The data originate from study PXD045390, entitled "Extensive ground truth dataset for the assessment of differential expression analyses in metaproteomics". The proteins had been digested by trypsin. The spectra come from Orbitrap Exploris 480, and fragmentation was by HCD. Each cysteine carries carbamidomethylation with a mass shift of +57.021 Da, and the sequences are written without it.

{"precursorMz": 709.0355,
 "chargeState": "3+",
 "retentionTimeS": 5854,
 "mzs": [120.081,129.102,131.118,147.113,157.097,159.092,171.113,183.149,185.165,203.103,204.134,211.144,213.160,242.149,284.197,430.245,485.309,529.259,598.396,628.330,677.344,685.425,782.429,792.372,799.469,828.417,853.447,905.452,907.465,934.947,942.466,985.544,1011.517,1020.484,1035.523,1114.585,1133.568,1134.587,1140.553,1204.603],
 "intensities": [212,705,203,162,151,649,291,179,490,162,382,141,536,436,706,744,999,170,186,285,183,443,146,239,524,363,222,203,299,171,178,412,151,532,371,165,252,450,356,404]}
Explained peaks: y1 (147.11) | y2 (204.13) | y5 (485.31) | y6 (598.40) | y7 (685.43) | y8 (799.47) | y9 (985.54) | y10 (1114.59) | b6 (628.33) | b9 (853.45) | b11 (1011.52) | b12 (1140.55) | y1-H2O (129.10) | b2-NH3 (211.14) | internal ALG (242.15) | immonium W (159.09)
Top candidate: VKN(+0.98)GDLPGASAEWNSLPALGK (0.65) or VKN(+0.98)GDLPGASAEWNSLPAIGK (0.30)
Mass alone cannot separate the I and L versions.
Precursor neutral mass: 2124.085 Da